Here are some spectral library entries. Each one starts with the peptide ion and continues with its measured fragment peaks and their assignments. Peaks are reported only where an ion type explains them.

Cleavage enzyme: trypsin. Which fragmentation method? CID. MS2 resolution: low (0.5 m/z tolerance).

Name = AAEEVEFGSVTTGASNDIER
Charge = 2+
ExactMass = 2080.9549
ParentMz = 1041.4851
m/z | intensità | assegnazione
733.26 | 38 | y6
776.37 | 12 | b7
804.46 | 15 | y7
833.36 | 13 | b8
861.40 | 73 | y8
902.44 | 8 | b9-H2O
944.44 | 8 | y9-H2O
962.48 | 44 | y9
1001.48 | 47 | b10-H2O
1019.44 | 26 | b10
1063.51 | 100 | y10
1064.64 | 22 | y10+i
1102.44 | 15 | b11-H2O
1120.61 | 17 | b11
1162.71 | 31 | y11
1203.60 | 12 | b12-H2O
1249.61 | 30 | y12
1260.65 | 12 | b13-H2O
1306.59 | 41 | y13
1307.64 | 8 | y13+i
1331.70 | 13 | b14-H2O
1349.73 | 12 | b14
1435.75 | 10 | y14-H2O
1453.80 | 38 | y14
1582.87 | 15 | y15
Confidence in the match: very strong, 99%

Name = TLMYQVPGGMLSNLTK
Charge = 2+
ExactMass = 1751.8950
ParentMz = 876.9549
m/z | intensità | assegnazione
562.33 | 2 | y5
619.34 | 3 | b5-H2O
637.26 | 2 | b5
704.51 | 3 | y13^2
708.37 | 2 | a6
718.27 | 17 | b6-H2O
736.37 | 18 | b6
737.29 | 2 | b6+i
769.85 | 3 | y14^2
833.54 | 3 | b7
1017.52 | 100 | y10
1018.51 | 22 | y10+i
1116.61 | 17 | y11
1117.65 | 3 | y11+i
1191.52 | 2 | b11
1244.76 | 4 | y12
1407.83 | 2 | y13
Confidence in the match: very strong, 99%

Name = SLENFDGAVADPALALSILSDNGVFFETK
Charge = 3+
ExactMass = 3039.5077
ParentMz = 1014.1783
m/z | intensità | assegnazione
524.37 | 27 | y4
671.34 | 67 | y5
827.58 | 60 | y7
834.50 | 37 | b8
884.15 | 88 | b18-H2O^2
933.41 | 57 | b9
941.66 | 28 | y8
949.68 | 35 | b19^2
987.49 | 31 | b10-NH3
992.89 | 17 | b20^2
1019.45 | 18 | y19^2
1045.82 | 27 | y20-H2O^2
1054.90 | 37 | y20^2
1056.50 | 51 | y9
1057.52 | 26 | y9+i
1104.22 | 34 | y21^2
1119.52 | 29 | b11
1120.56 | 18 | b11+i
1126.50 | 17 | y10-NH3
1136.34 | 40 | b23^2
1143.53 | 100 | y10
1144.55 | 29 | y10+i
1185.84 | 67 | b24^2
1238.70 | 18 | y11-H2O
1256.69 | 55 | y11
1257.71 | 28 | y11+i
1259.35 | 59 | b25^2
1332.89 | 51 | b26^2
1397.06 | 26 | b27^2
1438.83 | 17 | y13-H2O or b28-H2O^2
1447.93 | 18 | b28^2
1471.64 | 17 | b15
1584.85 | 24 | b16
Confidence in the match: very strong, 99%

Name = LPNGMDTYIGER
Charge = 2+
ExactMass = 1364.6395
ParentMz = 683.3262
m/z | intensità | assegnazione
361.21 | 8 | y3
474.34 | 7 | y4
618.12 | 25 | y11-H2O^2
627.04 | 100 | y11^2
637.42 | 7 | y5
674.70 | 35 | parent-H2O^2
738.47 | 16 | y6
739.45 | 6 | y6+i
853.53 | 24 | y7
854.51 | 8 | y7+i
875.57 | 3 | b8-NH3
892.53 | 3 | b8
984.56 | 7 | y8
1005.51 | 3 | b9
1041.55 | 15 | y9
1042.54 | 7 | y9+i
1155.62 | 17 | y10
1156.61 | 7 | y10+i
Confidence in the match: very strong, 99%

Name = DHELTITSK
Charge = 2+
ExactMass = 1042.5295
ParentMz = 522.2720
m/z | intensità | assegnazione
234.11 | 2 | y2
253.06 | 18 | b2
335.17 | 4 | y3
364.13 | 3 | b3-H2O
365.12 | 1 | b3-H2O+i
382.12 | 10 | b3
448.17 | 3 | y4
464.91 | 23 | y8^2
495.33 | 5 | b4
513.38 | 100 | parent-H2O^2
549.34 | 7 | y5
550.34 | 1 | y5+i
596.28 | 2 | b5
662.38 | 16 | y6
663.46 | 5 | y6+i
691.37 | 3 | b6-H2O
709.37 | 2 | b6
773.45 | 2 | y7-H2O
791.47 | 33 | y7
792.48 | 13 | y7+i
810.39 | 2 | b7
Confidence in the match: very strong, 99%

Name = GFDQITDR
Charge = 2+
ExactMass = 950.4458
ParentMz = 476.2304
m/z | intensità | assegnazione
177.05 | 23 | a2
205.00 | 23 | b2
290.06 | 19 | y2
320.11 | 22 | b3
374.19 | 24 | y3-NH3 or y6^2
391.18 | 98 | y3
448.05 | 24 | b4 or y7^2
467.33 | 67 | parent-H2O^2
504.25 | 55 | y4
533.28 | 8 | a5
544.25 | 24 | b5-NH3
561.24 | 51 | b5
632.32 | 38 | y5
645.33 | 8 | b6-NH3
662.31 | 13 | b6
730.31 | 12 | y6-NH3
747.36 | 100 | y6
748.36 | 11 | y6+i
Confidence in the match: very strong, 99%